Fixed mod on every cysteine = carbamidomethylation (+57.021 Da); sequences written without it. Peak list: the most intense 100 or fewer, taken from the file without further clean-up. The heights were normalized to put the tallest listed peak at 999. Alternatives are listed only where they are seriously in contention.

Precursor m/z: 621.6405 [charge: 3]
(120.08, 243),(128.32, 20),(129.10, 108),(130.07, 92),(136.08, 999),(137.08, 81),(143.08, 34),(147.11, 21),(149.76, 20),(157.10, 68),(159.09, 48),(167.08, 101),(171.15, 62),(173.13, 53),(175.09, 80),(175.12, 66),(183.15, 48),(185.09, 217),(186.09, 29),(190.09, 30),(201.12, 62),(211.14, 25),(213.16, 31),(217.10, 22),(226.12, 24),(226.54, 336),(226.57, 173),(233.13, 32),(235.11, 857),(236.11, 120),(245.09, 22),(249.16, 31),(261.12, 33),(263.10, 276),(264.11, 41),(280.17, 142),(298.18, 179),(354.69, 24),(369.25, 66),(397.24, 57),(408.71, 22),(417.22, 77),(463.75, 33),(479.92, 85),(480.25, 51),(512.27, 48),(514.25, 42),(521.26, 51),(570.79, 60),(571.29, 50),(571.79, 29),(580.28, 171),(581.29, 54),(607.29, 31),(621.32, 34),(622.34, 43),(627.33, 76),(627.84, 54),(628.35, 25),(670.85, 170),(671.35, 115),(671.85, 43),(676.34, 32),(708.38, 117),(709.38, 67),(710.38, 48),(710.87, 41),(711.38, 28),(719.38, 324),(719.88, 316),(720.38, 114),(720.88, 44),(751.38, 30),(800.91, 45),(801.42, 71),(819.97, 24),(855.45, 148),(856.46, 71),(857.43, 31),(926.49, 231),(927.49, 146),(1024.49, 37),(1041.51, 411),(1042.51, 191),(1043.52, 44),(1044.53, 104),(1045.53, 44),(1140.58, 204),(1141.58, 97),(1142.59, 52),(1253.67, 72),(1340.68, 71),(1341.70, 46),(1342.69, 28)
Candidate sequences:
1) DFYPSLVDAFKYQNR (high)
Modifications: none; Elemental formula: C87H123N21O25; Calculated mass: 1861.8999 Da; Bonds covered: 12 of 14; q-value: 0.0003
Assignments: 175.12 -> y1 | 417.22 -> y3 | 580.28 -> y4 | 708.38 -> y5 | 354.69 -> y5++ | 855.45 -> y6 | 926.49 -> y7 | 463.75 -> y7++ | 1041.51 -> y8 | 521.26 -> y8++ | 1140.58 -> y9 | 570.79 -> y9++ | 1253.67 -> y10 | 627.33 -> y10++ | 1340.68 -> y11 | 670.85 -> y11++ | 719.38 -> y12++ | 479.92 -> y12+++ | 800.91 -> y13++ | 263.10 -> b2 | 1024.49 -> y8-NH3 | 245.09 -> b2-H2O | 235.11 -> a2 | 157.10 -> PS-CO internal | 167.08 -> PS-H2O internal | 173.13 -> SL-CO internal | 185.09 -> PS internal | 201.12 -> SL internal | 213.16 -> LV internal | 233.13 -> YP-CO internal | 261.12 -> YP internal | 280.17 -> PSL-H2O internal | 298.18 -> PSL internal | 397.24 -> PSLV internal | 512.27 -> PSLVD internal | 120.08 -> Imm-F | 136.08 -> Imm-Y | 137.08 -> Imm-Y M+1 | 186.09 -> PS internal M+1 | 236.11 -> a2 M+1 | 264.11 -> b2 M+1 | 480.25 -> y12+++ M+1 | 571.29 -> y9++ M+1 | 571.79 -> y9++ M+2 | 581.29 -> y4 M+1 | 627.84 -> y10++ M+1 | 671.35 -> y11++ M+1 | 671.85 -> y11++ M+2 | 709.38 -> y5 M+1 | 719.88 -> y12++ M+1 | 720.38 -> y12++ M+2 | 720.88 -> y12++ M+3 | 801.42 -> y13++ M+1 | 856.46 -> y6 M+1 | 927.49 -> y7 M+1 | 1042.51 -> y8 M+1 | 1141.58 -> y9 M+1 | 1142.59 -> y9 M+2

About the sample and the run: The sample is from Fervidobacterium changbaicum. Experimental condition: strain: CBS-1; genome: CP026721. The peptides come from proteins digested with trypsin. Tandem mass spectra were obtained on Orbitrap Exploris 480.